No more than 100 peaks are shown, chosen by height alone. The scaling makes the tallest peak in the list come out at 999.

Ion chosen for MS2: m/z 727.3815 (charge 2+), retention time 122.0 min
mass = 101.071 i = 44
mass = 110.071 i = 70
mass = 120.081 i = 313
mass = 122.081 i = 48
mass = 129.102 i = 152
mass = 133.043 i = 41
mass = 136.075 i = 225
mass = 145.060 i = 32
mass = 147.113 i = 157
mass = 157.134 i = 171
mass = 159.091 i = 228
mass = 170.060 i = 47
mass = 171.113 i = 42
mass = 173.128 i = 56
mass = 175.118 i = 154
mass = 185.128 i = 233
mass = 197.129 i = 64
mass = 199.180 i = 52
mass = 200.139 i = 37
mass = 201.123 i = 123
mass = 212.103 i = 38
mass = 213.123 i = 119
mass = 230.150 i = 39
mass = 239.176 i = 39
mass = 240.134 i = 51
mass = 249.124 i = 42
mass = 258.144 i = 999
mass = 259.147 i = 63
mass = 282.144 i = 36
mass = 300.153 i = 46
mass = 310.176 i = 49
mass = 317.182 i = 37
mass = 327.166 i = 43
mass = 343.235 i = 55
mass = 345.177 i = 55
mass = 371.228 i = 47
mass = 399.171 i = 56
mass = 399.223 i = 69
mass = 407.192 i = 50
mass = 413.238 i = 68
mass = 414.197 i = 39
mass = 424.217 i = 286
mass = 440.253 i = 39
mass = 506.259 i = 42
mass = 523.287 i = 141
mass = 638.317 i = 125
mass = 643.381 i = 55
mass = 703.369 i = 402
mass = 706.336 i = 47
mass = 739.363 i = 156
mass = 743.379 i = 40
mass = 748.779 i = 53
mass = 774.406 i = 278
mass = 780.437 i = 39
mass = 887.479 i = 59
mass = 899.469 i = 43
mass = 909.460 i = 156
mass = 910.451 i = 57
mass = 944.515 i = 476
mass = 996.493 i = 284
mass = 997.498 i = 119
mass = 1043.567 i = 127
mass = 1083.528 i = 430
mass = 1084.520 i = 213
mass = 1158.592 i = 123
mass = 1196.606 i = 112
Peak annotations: 129.102: y1-H2O, 136.075: immonium Y, 145.060: b2, 147.113: y1, 171.113: internal-GL, 173.128: internal-LS-CO, 201.123: internal-LS, 230.150: a3, 240.134: b3-H2O, 258.144: b3, 259.147: b3 M+1, 310.176: y2, 343.235: a4, 345.177: internal-LSSG, 371.228: b4, 407.192: y3-NH3, 424.217: y3, 440.253: b5-H2O, 506.259: y4-NH3, 523.287: y4, 638.317: y5, 739.363: y6, 909.460: y8, 996.493: y9, 997.498: y9 M+1, 1083.528: y10, 1196.606: y11
Likeliest peptide: SGLLSSGLTDVNYK [99%]
Precursor mass error: +1.7 ppm; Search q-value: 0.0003; Measured neutral mass: 1452.748 Da

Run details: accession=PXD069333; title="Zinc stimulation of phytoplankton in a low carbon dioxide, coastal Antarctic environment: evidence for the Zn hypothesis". Shipboard incubation experiments with natural coastal Antarctic phytoplankton communities tested whether zinc, iron and vitamin B12 limit growth. Seawater was amended with iron, zinc, B12, combinations, or the iron chelator desferrioxamine B, and the biomass was analysed by metaproteomics to detect zinc and iron stress proteins. Experimental condition: organism: marine phytoplankton community (marine metagenome); material: seawater particulate biomass on GFF filter; setting: coastal Antarctic surface ocean, shipboard incubation; treatment: zinc. The sample was digested using trypsin. Acquired on Orbitrap Fusion.